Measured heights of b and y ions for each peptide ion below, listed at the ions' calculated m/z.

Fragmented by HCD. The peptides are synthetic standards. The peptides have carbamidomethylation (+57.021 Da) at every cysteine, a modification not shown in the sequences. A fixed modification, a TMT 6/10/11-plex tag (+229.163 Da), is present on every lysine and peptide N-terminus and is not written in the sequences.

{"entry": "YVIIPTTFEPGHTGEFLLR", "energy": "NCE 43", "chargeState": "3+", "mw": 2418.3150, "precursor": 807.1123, "x": [175.119, 288.203, 393.234, 401.287, 486.767, 492.302, 515.277, 548.355, 563.804, 605.386, 677.398, 718.470, 734.420, 835.467, 916.570, 972.526, 1017.618, 1029.548, 1066.567, 1126.600, 1255.643, 1402.711], "relInt": [15, 4, 29, 2, 3, 67, 1, 10, 3, 100, 2, 71, 16, 22, 3, 4, 1, 6, 1, 27, 3, 2], "ion": ["y1+", "y2+", "b1+", "y3+", "y8++", "b2+", "y9++", "y4+", "y10++", "b3+", "y5+", "b4+", "y6+", "y7+", "b6+", "y8+", "b7+", "y9+", "b17++", "y10+", "y11+", "y12+"]}

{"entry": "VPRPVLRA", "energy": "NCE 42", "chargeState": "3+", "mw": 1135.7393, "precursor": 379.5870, "x": [246.156, 278.184, 291.700, 329.239, 340.226, 356.235, 359.240, 389.760, 404.761, 426.291, 458.309, 555.361, 582.393, 679.445], "relInt": [5, 2, 12, 100, 6, 8, 14, 9, 10, 2, 16, 46, 1, 1], "ion": ["y2+", "y5++", "b3++", "b1+", "b4++", "y6++", "y3+", "b5++", "y7++", "b2+", "y4+", "y5+", "b3+", "b4+"]}

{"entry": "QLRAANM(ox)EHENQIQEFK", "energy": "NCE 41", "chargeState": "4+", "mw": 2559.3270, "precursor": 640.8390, "x": [120.081, 262.176, 314.211, 349.729, 358.229, 376.276, 432.894, 442.269, 471.313, 475.908, 513.923, 515.787, 523.344, 556.609, 580.308, 648.838, 652.387, 713.359, 770.380, 780.445, 834.410, 883.531, 893.529], "relInt": [16, 5, 7, 1, 10, 88, 34, 18, 4, 38, 79, 13, 100, 27, 44, 34, 69, 17, 24, 65, 5, 3, 12], "ion": ["imm. F", "y2++", "b3++", "b4++", "b1+", "y1+", "b9+++", "b6++", "b2+", "b10+++", "b11+++", "b7++", "y2+", "b12+++", "b8++", "b9++", "y3+", "b10++", "b11++", "y4+", "b12++", "b6+", "y5+"]}

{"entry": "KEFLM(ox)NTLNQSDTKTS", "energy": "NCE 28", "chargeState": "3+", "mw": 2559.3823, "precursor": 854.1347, "x": [358.739, 432.273, 488.815, 498.264, 555.285, 562.333, 564.355, 611.827, 619.354, 665.403, 669.878, 726.420, 780.430, 783.442, 792.890, 847.471, 849.432, 867.462, 890.987, 948.500, 976.623, 995.521, 999.024, 1109.564, 1222.648, 1237.702, 1323.695, 1338.749], "relInt": [10, 10, 23, 7, 10, 27, 10, 7, 30, 57, 83, 100, 33, 87, 3, 67, 20, 90, 23, 27, 7, 33, 7, 80, 23, 7, 7, 7], "ion": ["b2++", "b3++", "b4++", "y7++", "y8++", "b5++", "y3+", "y9++", "b6++", "y4+", "b7++", "b8++", "y5+", "b9++", "y12++", "b10++", "y13++", "y6+", "b11++", "b12++", "b4+", "y7+", "b13++", "y8+", "y9+", "b6+", "y10+", "b7+"]}

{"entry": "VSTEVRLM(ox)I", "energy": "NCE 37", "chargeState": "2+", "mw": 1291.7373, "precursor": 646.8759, "x": [132.102, 279.137, 329.239, 392.221, 416.271, 451.269, 507.811, 517.318, 581.329, 646.361, 745.429, 901.530, 964.513], "relInt": [5, 13, 51, 3, 15, 31, 4, 21, 5, 100, 18, 41, 6], "ion": ["y1+", "y2+", "b1+", "y3+", "b2+", "b6++", "b7++", "b3+", "b8++", "b4+", "b5+", "b6+", "y8+"]}

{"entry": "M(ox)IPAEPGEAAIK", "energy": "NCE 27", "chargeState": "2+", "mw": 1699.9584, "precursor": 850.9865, "x": [376.276, 377.206, 489.360, 490.290, 560.397, 606.345, 631.434, 658.380, 662.887, 787.422, 914.551, 1043.593, 1070.539, 1141.576, 1211.683, 1324.767], "relInt": [33, 47, 16, 100, 11, 5, 16, 7, 10, 62, 80, 9, 6, 5, 95, 17], "ion": ["y1+", "b1+", "y2+", "b2+", "y3+", "y10++", "y4+", "b4+", "y11++", "b5+", "y7+", "y8+", "b8+", "b9+", "y10+", "y11+"]}

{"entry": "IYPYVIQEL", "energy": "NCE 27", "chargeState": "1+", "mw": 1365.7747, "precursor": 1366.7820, "x": [343.254, 389.203, 502.287, 506.318, 603.370, 766.434, 861.472, 865.502, 978.586, 1024.535, 1106.645, 1235.687], "relInt": [43, 4, 3, 100, 4, 27, 20, 65, 37, 13, 13, 9], "ion": ["b1+", "y3+", "y4+", "b2+", "b3+", "b4+", "y7+", "b5+", "b6+", "y8+", "b7+", "b8+"]}

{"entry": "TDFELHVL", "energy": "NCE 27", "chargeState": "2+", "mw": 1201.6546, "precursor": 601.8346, "x": [231.170, 368.229, 446.245, 481.313, 486.753, 536.287, 722.356, 835.440, 972.499], "relInt": [3, 5, 2, 3, 100, 46, 6, 17, 2], "ion": ["y2+", "y3+", "b2+", "y4+", "b6++", "b7++", "b4+", "b5+", "b6+"]}

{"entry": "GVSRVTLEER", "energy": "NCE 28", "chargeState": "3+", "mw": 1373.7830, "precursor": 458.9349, "x": [175.119, 304.162, 315.200, 364.734, 386.260, 415.258, 433.204, 471.800, 473.292, 536.322, 546.288, 600.843, 647.336, 746.404], "relInt": [47, 100, 23, 2, 7, 4, 10, 10, 4, 95, 12, 34, 15, 8], "ion": ["y1+", "y2+", "b4++", "b5++", "b2+", "b6++", "y3+", "b7++", "b3+", "b8++", "y4+", "b9++", "y5+", "y6+"]}

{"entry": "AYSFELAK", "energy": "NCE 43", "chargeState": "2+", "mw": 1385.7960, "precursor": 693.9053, "x": [301.207, 376.276, 447.313, 464.271, 551.303, 560.397, 689.440, 698.371, 827.414, 836.508, 923.540, 940.498, 1011.535, 1086.603], "relInt": [100, 65, 44, 45, 44, 33, 15, 19, 50, 9, 12, 16, 7, 10], "ion": ["b1+", "y1+", "y2+", "b2+", "b3+", "y3+", "y4+", "b4+", "b5+", "y5+", "y6+", "b6+", "b7+", "y7+"]}